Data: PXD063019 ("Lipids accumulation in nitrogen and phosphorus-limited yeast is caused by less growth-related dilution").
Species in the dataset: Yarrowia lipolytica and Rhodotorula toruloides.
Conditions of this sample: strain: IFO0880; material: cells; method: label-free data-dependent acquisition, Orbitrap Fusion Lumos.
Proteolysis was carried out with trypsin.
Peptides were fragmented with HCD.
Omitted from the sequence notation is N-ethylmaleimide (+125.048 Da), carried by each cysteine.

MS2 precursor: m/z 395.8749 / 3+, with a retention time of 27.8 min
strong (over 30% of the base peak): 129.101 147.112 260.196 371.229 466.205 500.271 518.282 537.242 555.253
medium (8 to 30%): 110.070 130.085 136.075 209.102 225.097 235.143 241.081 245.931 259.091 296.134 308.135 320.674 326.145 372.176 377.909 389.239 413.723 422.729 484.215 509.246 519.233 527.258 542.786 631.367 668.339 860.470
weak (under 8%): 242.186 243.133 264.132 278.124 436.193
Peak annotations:
147.11  y1 +K
260.20  y2 +L
389.24  y3 +E
518.28  y4 +E
631.37  y5 +I
860.47  y8 +ASA
542.79  y10 2+ +SH
326.15  b3 +TSH
484.22  b5 +AS
555.25  b6 +A
668.34  b7 +I
129.10  y1-H2O
130.09  y1-NH3
242.19  y2-H2O
371.23  y3-H2O
500.27  y4-H2O
308.14  b3-H2O
466.21  b5-H2O
537.24  b6-H2O
527.26  a6
209.10  int HA
225.10  int SH
241.08  int EE-H2O
243.13  int IE
259.09  int EE
278.12  int SHA-H2O
296.13  int SHA
372.18  int IEE
110.07  immonium H
Peptide matches:
* TSHASAIEELK 99%
Theoretical neutral mass: 1184.6037 Da
Error: -0.7 ppm
Explained intensity: 86%
Measured neutral mass: 1184.603 Da
Stretches of unproven order: S2-H3, A4-S5